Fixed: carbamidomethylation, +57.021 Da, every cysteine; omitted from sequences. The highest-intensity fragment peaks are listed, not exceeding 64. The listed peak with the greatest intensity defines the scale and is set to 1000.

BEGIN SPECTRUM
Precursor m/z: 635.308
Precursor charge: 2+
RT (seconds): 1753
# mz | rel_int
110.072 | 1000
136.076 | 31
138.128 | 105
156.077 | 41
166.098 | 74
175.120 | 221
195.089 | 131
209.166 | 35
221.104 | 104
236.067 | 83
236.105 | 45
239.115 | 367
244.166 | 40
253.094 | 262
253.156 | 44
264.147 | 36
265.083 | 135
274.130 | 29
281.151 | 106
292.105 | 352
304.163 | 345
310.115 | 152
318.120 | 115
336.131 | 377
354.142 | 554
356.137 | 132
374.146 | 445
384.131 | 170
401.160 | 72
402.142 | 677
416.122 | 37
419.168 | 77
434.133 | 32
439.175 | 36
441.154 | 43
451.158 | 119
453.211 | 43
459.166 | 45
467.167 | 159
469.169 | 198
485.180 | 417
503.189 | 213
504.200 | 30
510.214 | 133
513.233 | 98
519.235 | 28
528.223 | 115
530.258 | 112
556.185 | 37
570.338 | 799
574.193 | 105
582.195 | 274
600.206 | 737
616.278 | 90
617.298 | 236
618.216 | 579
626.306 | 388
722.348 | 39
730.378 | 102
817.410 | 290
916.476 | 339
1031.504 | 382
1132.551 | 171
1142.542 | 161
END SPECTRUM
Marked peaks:
ion	m/z
y1	175.120
y2	304.163
y4	530.258
y6	730.378
y7	817.410
y8	916.476
y9	1031.504
y10	1132.551
b2	239.115
b3	354.142
b4	453.211
y4-17	513.233
b2-18	221.104
b3-18	336.131
b7-18	722.348
parent-18^2	626.306
Imm-H	110.072
Plausible peptides: {"HTDVSLSPEER": 0.99}
Mods: none; Elemental formula: C52H84N16O21; Monoisotopic mass: 1268.5997 Da; Cleavages seen: 8 of 10; Measured neutral mass: 1268.601 Da; Order not shown by the fragments: L6-S7, P8-E9

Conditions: Material from Homo sapiens was analysed. MS2 fragmentation method: HCD.